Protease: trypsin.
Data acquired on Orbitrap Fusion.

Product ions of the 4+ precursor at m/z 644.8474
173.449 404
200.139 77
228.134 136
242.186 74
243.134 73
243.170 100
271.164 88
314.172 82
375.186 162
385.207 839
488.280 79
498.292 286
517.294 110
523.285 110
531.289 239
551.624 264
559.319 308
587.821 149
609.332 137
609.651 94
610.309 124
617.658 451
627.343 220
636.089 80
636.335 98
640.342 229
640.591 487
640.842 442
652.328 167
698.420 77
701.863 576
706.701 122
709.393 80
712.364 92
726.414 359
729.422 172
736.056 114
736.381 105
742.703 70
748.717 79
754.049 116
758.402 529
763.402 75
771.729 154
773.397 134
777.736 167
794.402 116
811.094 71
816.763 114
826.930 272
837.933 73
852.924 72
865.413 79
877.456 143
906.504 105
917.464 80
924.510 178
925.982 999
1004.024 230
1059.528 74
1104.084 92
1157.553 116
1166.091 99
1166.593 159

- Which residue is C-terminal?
  K (lysine).

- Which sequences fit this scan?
  KLEAQGVPTHLVEELNDRETAVK, 0.99

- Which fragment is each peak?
  LN-CO internal = 200.139; LN internal = 228.134; b2 = 242.186; LE internal = 243.134; b6++ = 314.172; y9++ = 523.285; b10++ = 531.289; y14+++ = 551.624; b6-H2O = 609.332; y16+++ = 617.658; b6 = 627.343; precursor-H2O++++ = 640.342; precursor-NH3++++ = 640.591; precursor-NH3++++ 13C = 640.842; y11++ = 652.328; a7 = 698.420; y12++ = 701.863; b7-NH3 = 709.393; y19+++ = 712.364; b7 = 726.414; y20+++ = 736.056; b20+++ = 754.049; y13++ = 758.402; b21+++ = 777.736; y22+++ = 816.763; y14++ = 826.930; y15++ = 877.456; b9-H2O = 906.504; y16-NH3++ = 917.464; b9 = 924.510; y16++ = 925.982; y18++ = 1004.024; y19-NH3++ = 1059.528; b21++ = 1166.091; b21++ 13C = 1166.593

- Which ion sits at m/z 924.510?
  The peak at m/z 924.510 is b9: the first 9 residues (KLEAQGVPT), charge 1+.

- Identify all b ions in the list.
  b2, b6, b7, b9, b10, b20 and b21.